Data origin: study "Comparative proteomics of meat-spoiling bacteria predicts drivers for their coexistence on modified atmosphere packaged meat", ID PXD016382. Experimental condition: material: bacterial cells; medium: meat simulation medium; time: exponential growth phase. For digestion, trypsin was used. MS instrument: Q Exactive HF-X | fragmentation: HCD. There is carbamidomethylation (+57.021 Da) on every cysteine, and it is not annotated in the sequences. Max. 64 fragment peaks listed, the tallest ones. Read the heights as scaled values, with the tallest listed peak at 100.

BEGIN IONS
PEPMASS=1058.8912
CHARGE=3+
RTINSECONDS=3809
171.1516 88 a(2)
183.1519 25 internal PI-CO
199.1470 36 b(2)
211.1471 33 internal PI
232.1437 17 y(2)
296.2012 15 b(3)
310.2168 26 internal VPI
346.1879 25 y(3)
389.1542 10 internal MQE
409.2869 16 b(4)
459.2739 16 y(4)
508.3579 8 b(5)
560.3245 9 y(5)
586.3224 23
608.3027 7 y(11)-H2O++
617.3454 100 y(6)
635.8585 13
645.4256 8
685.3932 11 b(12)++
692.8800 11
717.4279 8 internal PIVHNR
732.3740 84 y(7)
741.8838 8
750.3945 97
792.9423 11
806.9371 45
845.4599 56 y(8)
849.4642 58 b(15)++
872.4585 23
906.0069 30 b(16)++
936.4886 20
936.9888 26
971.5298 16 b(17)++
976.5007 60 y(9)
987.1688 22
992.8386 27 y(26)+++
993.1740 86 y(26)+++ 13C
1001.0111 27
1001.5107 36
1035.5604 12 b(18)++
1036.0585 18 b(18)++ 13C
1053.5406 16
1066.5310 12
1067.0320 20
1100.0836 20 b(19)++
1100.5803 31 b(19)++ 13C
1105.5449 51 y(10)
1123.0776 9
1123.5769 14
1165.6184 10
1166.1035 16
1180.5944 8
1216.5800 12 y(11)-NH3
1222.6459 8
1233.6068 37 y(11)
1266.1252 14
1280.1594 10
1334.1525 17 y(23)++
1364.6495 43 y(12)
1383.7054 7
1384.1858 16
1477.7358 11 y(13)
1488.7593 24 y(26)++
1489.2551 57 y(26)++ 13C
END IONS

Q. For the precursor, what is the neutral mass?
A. Subtract 1.00728 from the m/z and multiply the result by 3: 3173.652 Da.

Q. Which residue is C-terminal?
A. Arginine, i.e. R.

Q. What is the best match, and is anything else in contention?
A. VVPIVHNRPIEDVNDIMQEMIDGTINGR
Chance of being right: 99%